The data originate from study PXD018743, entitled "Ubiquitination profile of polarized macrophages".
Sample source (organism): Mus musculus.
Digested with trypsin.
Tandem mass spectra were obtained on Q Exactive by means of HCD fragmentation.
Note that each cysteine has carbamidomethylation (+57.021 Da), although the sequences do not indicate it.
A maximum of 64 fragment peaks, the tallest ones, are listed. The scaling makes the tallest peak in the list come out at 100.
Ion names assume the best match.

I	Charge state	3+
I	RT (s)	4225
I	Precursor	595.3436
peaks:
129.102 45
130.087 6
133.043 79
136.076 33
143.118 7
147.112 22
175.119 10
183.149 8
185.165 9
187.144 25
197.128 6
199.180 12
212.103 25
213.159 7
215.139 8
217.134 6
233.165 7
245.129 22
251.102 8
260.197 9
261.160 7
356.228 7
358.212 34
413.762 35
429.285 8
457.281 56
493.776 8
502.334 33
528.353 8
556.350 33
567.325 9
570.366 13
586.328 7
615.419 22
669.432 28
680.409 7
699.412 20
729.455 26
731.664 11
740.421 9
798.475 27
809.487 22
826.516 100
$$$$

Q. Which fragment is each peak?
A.
y1	147.11
y2	260.20
y3	502.33
y4	615.42
y5	729.46
y6	826.52
y6 2+	413.76
y7 2+	493.78
b2	197.13
b4	457.28
b5	556.35
b6	669.43
b7	798.48
y1-H2O	129.10
y1-NH3	130.09
y6-NH3	809.49
a4	429.29
a5	528.35
int(LV-CO)	185.17
int(PN)	212.10
int(LV)	213.16
int(PF-CO)	217.13
int(FL-CO)	233.17
int(PF)	245.13
int(FL)	261.16
int(LK[GG])	356.23
int(PFL)	358.21
int(PNLK[GG])	567.33
int(PFLVL)	570.37
int(PNLK[GG]L)	680.41
int(PFLVLE)	699.41
imm(C(cam))	133.04

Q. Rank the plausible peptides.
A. VPFLVLECPNLK[GG]LK
Probability correct: 0.99

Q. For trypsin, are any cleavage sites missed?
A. No missed cleavages.